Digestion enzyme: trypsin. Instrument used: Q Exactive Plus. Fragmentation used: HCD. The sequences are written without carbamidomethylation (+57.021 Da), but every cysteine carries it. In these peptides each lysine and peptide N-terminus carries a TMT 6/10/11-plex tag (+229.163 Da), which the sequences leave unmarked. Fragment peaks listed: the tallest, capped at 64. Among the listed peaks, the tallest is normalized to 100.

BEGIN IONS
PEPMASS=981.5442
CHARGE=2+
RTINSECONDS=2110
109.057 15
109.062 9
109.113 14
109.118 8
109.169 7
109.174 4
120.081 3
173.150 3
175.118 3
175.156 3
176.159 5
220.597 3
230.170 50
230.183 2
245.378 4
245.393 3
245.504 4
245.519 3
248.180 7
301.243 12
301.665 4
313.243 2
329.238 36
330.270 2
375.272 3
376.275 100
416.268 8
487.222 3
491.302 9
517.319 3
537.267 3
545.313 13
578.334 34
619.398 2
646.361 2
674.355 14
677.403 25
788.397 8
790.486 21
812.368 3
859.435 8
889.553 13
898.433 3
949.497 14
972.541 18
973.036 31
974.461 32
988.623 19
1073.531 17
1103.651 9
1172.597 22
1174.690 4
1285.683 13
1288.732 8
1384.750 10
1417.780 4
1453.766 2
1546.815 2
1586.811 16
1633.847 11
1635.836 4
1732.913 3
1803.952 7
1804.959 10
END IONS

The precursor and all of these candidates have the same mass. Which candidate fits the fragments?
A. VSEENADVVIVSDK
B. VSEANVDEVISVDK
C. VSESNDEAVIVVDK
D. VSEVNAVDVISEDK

It is A, VSEENADVVIVSDK.

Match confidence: confident, 99%
Fragment ions:
y1	376.275
y2	491.302
y3	578.334
y4	677.403
y5	790.486
y6	889.553
y7	988.623
y8	1103.651
y9	1174.690
y10	1288.732
y11	1417.780
y12	1546.815
y13	1633.847
b1	329.238
b2	416.268
b3	545.313
b4	674.355
b5	788.397
b6	859.435
b7	974.461
b8	1073.531
b9	1172.597
b10	1285.683
b11	1384.750
b13	1586.811
b12-H2O	1453.766
a1	301.243
a3	517.319
a4	646.361
precursor-H2O 2+	972.541
precursor-NH3 2+	973.036
tag ion	230.170